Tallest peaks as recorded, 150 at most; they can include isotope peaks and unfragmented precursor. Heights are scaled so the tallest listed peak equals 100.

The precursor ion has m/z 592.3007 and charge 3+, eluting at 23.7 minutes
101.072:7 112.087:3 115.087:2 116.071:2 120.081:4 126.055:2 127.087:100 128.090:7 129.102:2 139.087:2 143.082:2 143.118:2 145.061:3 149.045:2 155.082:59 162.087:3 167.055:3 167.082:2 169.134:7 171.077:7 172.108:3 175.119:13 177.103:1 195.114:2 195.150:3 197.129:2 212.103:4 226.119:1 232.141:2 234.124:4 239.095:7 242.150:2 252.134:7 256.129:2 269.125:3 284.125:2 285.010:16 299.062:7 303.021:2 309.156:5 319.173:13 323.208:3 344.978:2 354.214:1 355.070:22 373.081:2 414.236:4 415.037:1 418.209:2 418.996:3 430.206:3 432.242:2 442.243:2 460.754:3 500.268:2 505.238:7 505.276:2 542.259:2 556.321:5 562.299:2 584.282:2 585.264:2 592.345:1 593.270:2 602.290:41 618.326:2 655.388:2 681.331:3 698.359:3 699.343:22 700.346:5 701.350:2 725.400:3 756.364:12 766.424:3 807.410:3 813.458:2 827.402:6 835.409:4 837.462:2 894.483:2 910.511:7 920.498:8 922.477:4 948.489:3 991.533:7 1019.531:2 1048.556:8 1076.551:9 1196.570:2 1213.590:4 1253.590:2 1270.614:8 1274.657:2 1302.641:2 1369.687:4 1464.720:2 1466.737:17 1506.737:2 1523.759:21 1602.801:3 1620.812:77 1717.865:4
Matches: no confident match
Measured neutral mass: 1773.880 Da

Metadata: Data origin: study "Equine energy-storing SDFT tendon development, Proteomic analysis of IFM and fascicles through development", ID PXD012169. Sample organism: Equus caballus. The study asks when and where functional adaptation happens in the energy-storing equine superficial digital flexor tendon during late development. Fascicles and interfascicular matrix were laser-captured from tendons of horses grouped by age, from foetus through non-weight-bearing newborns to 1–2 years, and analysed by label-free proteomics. Sample details: material: superficial digital flexor tendon fascicles; time: 1-2 years. The peptides result from digestion with trypsin. The instrument used was Q Exactive.